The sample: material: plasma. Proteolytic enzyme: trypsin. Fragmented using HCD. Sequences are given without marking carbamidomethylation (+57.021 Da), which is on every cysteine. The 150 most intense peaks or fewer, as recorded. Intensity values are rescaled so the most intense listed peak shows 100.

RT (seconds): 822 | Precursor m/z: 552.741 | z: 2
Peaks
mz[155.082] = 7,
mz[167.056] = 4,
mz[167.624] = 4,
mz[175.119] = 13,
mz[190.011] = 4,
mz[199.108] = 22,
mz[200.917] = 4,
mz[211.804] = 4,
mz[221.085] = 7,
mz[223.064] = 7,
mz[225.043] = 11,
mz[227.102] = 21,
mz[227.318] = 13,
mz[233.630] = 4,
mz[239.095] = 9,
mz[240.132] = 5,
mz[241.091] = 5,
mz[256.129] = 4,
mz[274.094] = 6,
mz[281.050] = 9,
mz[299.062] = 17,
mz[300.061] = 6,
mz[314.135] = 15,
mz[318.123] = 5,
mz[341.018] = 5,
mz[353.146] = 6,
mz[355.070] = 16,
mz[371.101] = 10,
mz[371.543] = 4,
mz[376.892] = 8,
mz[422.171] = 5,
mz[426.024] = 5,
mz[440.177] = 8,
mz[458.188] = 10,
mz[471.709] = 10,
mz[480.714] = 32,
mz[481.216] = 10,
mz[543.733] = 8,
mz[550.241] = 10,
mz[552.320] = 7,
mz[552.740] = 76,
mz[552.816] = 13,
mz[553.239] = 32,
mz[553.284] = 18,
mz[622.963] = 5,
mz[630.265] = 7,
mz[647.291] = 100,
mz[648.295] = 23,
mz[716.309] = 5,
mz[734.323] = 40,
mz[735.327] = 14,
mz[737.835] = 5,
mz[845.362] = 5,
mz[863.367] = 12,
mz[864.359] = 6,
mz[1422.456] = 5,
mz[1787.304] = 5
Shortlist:
* SGPESPGSACR (confidence 99%)
Chemical formula: C42H69N15O18S | Cleavages seen: 6 of 10 | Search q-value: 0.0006 | Neutral mass: 1103.467 Da
Peak assignments: GP internal (155.08) | y1 (175.12) | PE-CO internal (199.11) | PE internal (227.10) | PES internal (314.14) | y2-NH3 (318.12) | b4-H2O (353.15) | b5-H2O (440.18) | b5 (458.19) | y9-H2O++ (471.71) | y9++ (480.71) | y9++ isotope (481.22) | prec-H2O++ (543.73) | y5 (550.24) | prec++ (552.74) | prec++ isotope (553.24) | y6-NH3 (630.27) | y6 (647.29) | y6 isotope (648.30) | y7-H2O (716.31) | y7 (734.32) | y7 isotope (735.33) | y8-H2O (845.36) | y8 (863.37)